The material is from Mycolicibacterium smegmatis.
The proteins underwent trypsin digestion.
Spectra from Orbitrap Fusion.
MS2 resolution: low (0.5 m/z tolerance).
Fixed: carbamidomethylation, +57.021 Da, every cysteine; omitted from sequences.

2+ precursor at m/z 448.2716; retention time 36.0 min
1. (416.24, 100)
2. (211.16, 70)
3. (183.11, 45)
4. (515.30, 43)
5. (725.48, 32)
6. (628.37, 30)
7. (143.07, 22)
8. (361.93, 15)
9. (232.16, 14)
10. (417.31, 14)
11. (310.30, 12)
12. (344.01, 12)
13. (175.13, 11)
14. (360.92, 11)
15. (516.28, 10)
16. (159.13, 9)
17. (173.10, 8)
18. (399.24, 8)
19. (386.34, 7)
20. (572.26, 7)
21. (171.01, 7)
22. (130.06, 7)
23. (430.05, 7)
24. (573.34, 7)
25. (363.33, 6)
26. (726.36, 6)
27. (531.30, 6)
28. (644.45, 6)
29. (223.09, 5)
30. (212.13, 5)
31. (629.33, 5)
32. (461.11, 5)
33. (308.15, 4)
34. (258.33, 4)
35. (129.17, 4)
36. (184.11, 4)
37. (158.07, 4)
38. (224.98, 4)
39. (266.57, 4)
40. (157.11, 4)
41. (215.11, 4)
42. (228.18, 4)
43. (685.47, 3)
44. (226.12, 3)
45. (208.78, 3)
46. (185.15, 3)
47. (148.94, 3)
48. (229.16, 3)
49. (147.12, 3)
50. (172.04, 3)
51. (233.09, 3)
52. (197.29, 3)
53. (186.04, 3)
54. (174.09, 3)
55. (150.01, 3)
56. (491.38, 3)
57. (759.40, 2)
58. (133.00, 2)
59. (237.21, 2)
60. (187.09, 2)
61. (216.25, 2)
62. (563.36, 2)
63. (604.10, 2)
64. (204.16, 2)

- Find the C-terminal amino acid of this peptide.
  R, arginine.

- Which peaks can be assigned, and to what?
  416.24 -> y4 | 515.30 -> y5 | 725.48 -> y7 | 628.37 -> y6 | 143.07 -> a2 | 232.16 -> y2 | 417.31 -> y4 M+1 | 175.13 -> y1 | 516.28 -> y5 M+1 | 399.24 -> y4-17 | 726.36 -> y7 M+1 | 629.33 -> y6 M+1 | 158.07 -> y1-17 | 157.11 -> y1-18 | 215.11 -> y2-17

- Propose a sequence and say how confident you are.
  AVPLVPSGR (prob. 0.99)

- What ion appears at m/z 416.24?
  That peak, m/z 416.24, is y4: the last 4 residues (PSGR), charge 1+.

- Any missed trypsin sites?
  None present.

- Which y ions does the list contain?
  y1, y2, y4, y5, y6 and y7.